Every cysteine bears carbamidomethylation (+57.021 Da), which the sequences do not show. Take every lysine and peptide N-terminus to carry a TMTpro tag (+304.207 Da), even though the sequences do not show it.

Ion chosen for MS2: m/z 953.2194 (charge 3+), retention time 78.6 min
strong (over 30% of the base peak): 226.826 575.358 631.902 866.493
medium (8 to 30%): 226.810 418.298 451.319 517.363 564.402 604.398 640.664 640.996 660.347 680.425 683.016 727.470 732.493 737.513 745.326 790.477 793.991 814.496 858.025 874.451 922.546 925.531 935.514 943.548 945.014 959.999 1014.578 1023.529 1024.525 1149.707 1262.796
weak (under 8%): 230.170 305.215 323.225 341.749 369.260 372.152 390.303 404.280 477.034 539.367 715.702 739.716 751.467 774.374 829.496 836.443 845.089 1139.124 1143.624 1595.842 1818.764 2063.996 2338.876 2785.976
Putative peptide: KPLSDIPLNQEAESYLK (prob. 0.99)
PTMs: only the fixed ones; Molecular formula: C111[13C]21H216N24[15N]6O38; Explained intensity: 40%; Observed mass: 2856.636 Da; Order not shown by the fragments: P2-D5, L8-N9
Identified fragments: 575.358 [b5^2+]; 631.902 [b6^2+]; 451.319 [y1]; 925.531 [y5-H2O]; 814.496 [y4]; 564.402 [y2]; 1149.707 [b5]; 737.513 [b1]; 1014.578 [y6]; 1262.796 [b6]; 943.548 [y5]; 680.425 [b7^2+]; 793.991 [b9^2+]; 727.470 [y3]; 922.546 [b11^2+]; 858.025 [b10^2+]; 372.152 [int(NQE)]; 1595.842 [y11]; 305.215 [cleaved tag]; 1143.624 [y7]; 1139.124 [b15-NH3^2+]; 369.260 [b1^2+]

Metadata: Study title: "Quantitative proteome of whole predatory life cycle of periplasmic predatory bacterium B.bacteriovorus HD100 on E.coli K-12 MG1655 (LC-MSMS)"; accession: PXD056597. The biological material was derived from Bdellovibrio bacteriovorus HD100. Sample conditions: strain: HD100 and K-12 MG1655; material: cell pellet; genotype: wild type; medium: Ca/HEPES buffer. Proteolytic enzyme: trypsin. Run on Orbitrap Fusion Lumos.